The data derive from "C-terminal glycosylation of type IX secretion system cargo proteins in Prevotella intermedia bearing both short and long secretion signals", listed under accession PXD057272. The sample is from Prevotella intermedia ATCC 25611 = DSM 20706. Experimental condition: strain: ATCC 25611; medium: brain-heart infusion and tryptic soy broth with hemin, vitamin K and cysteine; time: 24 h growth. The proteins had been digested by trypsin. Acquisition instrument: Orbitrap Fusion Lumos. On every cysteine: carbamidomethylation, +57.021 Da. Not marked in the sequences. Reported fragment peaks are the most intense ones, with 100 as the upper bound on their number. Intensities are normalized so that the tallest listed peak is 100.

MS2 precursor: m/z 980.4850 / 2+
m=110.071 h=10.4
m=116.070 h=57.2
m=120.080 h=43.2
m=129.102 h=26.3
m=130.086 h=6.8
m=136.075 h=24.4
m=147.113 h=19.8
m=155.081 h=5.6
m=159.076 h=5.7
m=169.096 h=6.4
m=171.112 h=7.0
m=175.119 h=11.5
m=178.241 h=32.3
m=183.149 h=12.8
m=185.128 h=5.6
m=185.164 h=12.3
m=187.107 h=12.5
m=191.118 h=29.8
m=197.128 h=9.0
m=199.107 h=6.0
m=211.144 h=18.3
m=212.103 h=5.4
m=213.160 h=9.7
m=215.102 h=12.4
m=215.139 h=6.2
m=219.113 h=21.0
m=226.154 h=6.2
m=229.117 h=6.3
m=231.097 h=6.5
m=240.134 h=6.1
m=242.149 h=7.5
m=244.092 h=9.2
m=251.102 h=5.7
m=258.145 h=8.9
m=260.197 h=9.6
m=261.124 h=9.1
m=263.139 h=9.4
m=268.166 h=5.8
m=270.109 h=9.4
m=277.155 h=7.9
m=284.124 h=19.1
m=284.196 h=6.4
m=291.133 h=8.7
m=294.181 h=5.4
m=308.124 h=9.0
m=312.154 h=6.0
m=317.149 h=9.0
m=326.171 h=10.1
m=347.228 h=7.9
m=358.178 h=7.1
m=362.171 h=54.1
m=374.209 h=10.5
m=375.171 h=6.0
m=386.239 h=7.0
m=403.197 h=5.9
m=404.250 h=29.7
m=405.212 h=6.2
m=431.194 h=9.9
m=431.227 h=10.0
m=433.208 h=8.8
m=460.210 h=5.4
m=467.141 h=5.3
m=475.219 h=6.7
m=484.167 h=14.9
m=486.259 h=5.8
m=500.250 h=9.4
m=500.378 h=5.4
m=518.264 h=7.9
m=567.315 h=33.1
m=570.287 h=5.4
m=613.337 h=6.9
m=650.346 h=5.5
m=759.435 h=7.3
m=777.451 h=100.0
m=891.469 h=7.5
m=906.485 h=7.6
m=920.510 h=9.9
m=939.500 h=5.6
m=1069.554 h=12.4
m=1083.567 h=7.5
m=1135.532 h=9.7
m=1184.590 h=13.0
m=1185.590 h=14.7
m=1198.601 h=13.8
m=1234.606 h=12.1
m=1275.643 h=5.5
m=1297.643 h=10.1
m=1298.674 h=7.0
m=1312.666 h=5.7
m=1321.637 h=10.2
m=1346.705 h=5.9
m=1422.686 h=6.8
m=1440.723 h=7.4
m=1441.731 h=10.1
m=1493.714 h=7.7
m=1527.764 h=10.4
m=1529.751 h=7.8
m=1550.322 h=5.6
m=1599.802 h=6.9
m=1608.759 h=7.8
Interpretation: AFE(+14.02)ASE(+14.02)LDYEPLYGSLK
Chance of being right: 0.40
Also possible: AFE(+14.02)ASELDYE(+14.02)PLYGSLK 0.30; AFE(+14.02)ASELD(+14.02)YEPLYGSLK 0.20
Annotation (best match): 120.08 -> Imm-F, 129.10 -> y1-H2O, 130.09 -> y1-NH3, 136.08 -> Imm-Y, 147.11 -> y1, 191.12 -> a2, 219.11 -> b2, 240.13 -> GSL-H2O internal, 258.15 -> GSL internal, 260.20 -> y2, 308.12 -> YGS internal, 347.23 -> y3, 362.17 -> b3, 374.21 -> PLY internal, 386.24 -> y4-H2O, 404.25 -> y4, 405.21 -> a4, 431.23 -> PLYG internal, 433.21 -> b4, 518.26 -> PLYGS internal, 567.32 -> y5, 759.44 -> y7-H2O, 777.45 -> y7, 906.49 -> y8, 1069.55 -> y9, 1184.59 -> y10, 1185.59 -> y10 M+1, 1440.72 -> y12, 1441.73 -> y12 M+1, 1527.76 -> y13